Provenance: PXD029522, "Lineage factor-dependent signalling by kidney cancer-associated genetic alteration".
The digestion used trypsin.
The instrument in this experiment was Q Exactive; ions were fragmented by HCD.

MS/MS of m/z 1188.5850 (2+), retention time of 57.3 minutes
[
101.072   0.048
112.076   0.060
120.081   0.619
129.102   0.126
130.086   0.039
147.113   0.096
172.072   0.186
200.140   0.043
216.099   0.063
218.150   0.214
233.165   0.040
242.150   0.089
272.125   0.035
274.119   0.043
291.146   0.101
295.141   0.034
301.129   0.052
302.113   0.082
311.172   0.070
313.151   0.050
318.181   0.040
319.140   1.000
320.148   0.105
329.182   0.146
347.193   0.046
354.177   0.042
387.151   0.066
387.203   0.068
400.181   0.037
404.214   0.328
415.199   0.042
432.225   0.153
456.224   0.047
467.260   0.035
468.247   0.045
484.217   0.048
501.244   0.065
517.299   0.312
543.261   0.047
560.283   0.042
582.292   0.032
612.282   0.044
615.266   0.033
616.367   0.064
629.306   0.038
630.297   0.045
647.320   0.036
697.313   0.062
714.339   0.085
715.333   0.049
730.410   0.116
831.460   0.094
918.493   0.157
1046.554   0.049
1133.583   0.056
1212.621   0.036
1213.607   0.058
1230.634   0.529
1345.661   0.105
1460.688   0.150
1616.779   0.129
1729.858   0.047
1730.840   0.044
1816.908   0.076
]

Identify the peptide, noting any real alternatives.
NGFIQSLK[Formyl]DDPSQSTNVLGEAK [0.90]

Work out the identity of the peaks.
319.140,b3
120.081,imm. F
1230.634,y12
404.214,y4
517.299,y5
218.150,y2
172.072,b2
918.493,y9
432.225,b4
1460.688,y14
329.182,y3-H2O
1616.779,y15
129.102,y1-H2O
730.410,y7
1345.661,y13
291.146,a3
147.113,y1
831.460,y8
242.150,int. IQ
302.113,b3-NH3
1816.908,y17
387.151,int. K[Formyl]DD
616.367,y6
216.099,int. QS
1213.607,y12-NH3
1133.583,y11
301.129,b3-H2O
313.151,int. PSQ
1046.554,y10
101.072,imm. Q
543.261,b5-NH3
1729.858,y16
347.193,y3
200.140,y2-H2O
415.199,b4-NH3
560.283,b5
318.181,int. GFI
130.086,y1-NH3
629.306,b6-H2O
400.181,int. PSQS
1212.621,y12-H2O
647.320,b6
272.125,int. K[Formyl]D
295.141,int. PSQ-H2O

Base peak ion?
The peak at m/z 319.140 belongs to b3, i.e. the first 3 residues (NGF), charge 1+.

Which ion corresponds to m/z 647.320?
The ion at m/z 647.320 is b6, corresponding to the first 6 residues (NGFIQS), charge 1+.